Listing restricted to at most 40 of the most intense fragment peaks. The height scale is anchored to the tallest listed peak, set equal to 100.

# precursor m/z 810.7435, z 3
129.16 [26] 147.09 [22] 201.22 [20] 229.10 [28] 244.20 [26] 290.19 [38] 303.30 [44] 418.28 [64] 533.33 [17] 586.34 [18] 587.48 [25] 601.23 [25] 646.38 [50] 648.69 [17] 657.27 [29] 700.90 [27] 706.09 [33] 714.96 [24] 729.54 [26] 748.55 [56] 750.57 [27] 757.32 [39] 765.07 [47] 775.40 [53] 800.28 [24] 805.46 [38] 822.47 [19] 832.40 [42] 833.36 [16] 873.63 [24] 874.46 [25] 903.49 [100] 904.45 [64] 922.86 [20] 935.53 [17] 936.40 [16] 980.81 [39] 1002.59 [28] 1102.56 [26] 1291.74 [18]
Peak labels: 903.49 y7; 904.45 y7 M+1; 418.28 y3; 748.55 y13++; 646.38 y5; 303.30 y2; 832.40 y6; 706.09 b13-H2O++; 229.10 b2; 1002.59 y8; 129.16 y1-H2O; 873.63 y15++; 800.28 b15++; 714.96 b13++; 147.09 y1; 201.22 a2; 922.86 y16++; 822.47 b7; 586.34 b5; 1291.74 b12; 935.53 b8; 533.33 y4; 833.36 y6 M+1
Suggested sequence: VEDKNVHIGPSDHVAWLDDRK, firm, 99%
Mods: none
Elemental formula: C106H164N32O34
Calculated mass: 2429.2088 Da
Error: -0.0 ppm
Explained intensity: 60%
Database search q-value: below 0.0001
Protein match: Inositol-3-phosphate synthase (ino1, A0R7G6)
Protein positions: 260-280
Taxon: Mycolicibacterium smegmatis
Order not shown by the fragments: V1-E2, D3-N5, G9-D12

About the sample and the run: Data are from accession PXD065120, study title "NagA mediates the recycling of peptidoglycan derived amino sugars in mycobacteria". The analysed material came from Mycolicibacterium smegmatis. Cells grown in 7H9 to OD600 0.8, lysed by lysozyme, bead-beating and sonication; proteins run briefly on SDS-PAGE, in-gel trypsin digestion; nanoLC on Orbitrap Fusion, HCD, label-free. Sample details: material: whole cells; medium: Middlebrook 7H9; time: mid-exponential phase (OD600 0.8); genotype: wild type. Peptides were produced with trypsin as the protease. Spectrometer: Orbitrap Fusion. Fragment m/z values are accurate only to about 0.5.